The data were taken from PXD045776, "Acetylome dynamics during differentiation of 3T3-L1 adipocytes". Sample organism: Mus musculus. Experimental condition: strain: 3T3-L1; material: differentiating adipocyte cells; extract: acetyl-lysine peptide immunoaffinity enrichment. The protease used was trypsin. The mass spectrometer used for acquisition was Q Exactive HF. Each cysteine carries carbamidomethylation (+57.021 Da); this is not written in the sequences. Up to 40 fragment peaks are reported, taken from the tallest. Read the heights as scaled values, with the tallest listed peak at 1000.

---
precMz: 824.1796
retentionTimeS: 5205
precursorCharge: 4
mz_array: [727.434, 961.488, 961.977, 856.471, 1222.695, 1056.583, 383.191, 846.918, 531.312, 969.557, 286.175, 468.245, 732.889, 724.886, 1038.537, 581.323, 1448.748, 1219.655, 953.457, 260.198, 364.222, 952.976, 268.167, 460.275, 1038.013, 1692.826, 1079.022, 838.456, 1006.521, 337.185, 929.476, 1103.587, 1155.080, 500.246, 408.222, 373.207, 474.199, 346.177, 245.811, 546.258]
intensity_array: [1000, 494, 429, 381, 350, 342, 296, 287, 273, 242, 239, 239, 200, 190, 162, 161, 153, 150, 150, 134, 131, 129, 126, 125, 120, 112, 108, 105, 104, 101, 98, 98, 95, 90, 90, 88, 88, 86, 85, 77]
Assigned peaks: 260.198 y2, 268.167 b3-H2O, 286.175 b3, 364.222 y7++, 383.191 PDK[Acetyl] internal, 460.275 y4, 468.245 PVAAE internal, 531.312 y5, 546.258 PDK[Acetyl]Y internal, 581.323 PVAAEL internal, 724.886 b14++, 727.434 y7, 838.456 y8-H2O, 846.918 b16++, 856.471 y8, 952.976 b18++, 969.557 y9, 1038.013 b19++, 1056.583 y10, 1219.655 y11, 1448.748 b14, 1692.826 b16
Rank 1: SVVLMSHLGRPDGVPM[Oxidation]PDK[Acetyl]YSLEPVAAELK
Conf.: probable, 85%
Modifications: oxidation on M16 and acetylation on K19 | Elemental formula: C146H237N37O45S2 | Calculated monoisotopic mass: 3292.6836 Da | Matched intensity: 63% | Backbone bonds with an ion: 12 of 29 | From protein: Phosphoglycerate kinase 1 (Pgk1, P09411) | Taxon: Mus musculus | Neutral mass: 3292.689 Da